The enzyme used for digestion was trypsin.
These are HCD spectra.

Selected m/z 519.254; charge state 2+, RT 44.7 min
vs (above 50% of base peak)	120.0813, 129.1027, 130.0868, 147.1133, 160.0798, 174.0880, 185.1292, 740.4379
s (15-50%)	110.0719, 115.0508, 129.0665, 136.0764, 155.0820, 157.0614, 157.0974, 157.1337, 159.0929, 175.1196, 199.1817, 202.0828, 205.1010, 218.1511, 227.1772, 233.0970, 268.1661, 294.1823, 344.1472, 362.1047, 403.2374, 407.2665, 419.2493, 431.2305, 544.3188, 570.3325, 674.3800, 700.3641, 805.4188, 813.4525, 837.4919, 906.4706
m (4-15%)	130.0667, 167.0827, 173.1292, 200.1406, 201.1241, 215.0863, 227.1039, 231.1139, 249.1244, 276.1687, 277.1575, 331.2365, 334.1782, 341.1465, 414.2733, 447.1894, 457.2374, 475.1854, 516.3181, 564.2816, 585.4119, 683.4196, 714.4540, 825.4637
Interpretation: MTMDDLIAK
Assignment confidence: 0.99
Molecular formula: C43H76N10O15S2; Calculated monoisotopic mass: 1036.4933 Da; Intensity explained: 29%; Bond coverage: 6 of 8; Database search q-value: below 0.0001; Observed mass: 1036.493 Da
Peak annotations: y1-H2O 129.1027, y1-NH3 130.0868, y1 147.1133, y2-H2O 200.1406, y2-NH3 201.1241, a2 205.1010, b2-H2O 215.0863, y2 218.1511, b2 233.0970, y3 331.2365, internal DDL 344.1472, internal MDD 362.1047, y6 674.3800, y7 805.4188, y8 906.4706